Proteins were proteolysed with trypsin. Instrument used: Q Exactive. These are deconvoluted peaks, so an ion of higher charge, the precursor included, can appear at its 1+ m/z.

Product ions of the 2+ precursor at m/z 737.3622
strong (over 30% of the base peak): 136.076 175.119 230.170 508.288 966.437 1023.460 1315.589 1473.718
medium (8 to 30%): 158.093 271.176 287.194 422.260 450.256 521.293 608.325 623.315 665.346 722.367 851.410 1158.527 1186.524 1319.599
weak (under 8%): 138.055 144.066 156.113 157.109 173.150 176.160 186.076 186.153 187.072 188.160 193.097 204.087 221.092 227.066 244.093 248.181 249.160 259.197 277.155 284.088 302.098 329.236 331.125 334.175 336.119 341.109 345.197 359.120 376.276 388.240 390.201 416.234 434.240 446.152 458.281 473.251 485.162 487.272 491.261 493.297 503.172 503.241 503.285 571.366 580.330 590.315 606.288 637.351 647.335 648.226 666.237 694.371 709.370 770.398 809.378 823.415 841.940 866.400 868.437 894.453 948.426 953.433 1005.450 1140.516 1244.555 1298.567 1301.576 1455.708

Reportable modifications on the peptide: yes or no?
Yes, record a TMT 6/10/11-plex tag on the N-terminus.

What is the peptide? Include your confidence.
(tmt)-GYASGGEDGYIR - 99%

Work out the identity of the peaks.
136.076,imm. Y
157.109,y1-H2O
158.093,y1-NH3
175.119,y1
187.072,int. GE
193.097,int. GY-CO
221.092,int. GY
230.170,cleaved tag
244.093,int. GGE
249.160,int. YI-CO
259.197,a1
271.176,y2-NH3
277.155,int. YI
284.088,int. GED-H2O
287.194,b1
302.098,int. GED
331.125,int. SGGE
334.175,int. GYI
336.119,int. DGY
359.120,int. GGED
422.260,a2
434.240,y3-NH3
450.256,b2
491.261,y4-NH3
493.297,a3
503.285,b3-H2O
508.288,y4
521.293,b3
580.330,a4
590.315,b4-H2O
606.288,y5-NH3
608.325,b4
623.315,y5
637.351,a5
647.335,b5-H2O
665.346,b5
694.371,a6
722.367,b6
809.378,y7
823.415,a7
851.410,b7
866.400,y8
948.426,b8-H2O
953.433,y9
966.437,b8
1005.450,b9-H2O
1023.460,b9
1158.527,a10
1186.524,b10
1473.718,p

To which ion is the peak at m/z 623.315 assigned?
The ion at m/z 623.315 is y5, corresponding to the last 5 residues (DGYIR), charge 1+.

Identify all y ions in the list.
y1, y4, y5, y7, y8 and y9.

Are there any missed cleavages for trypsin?
None.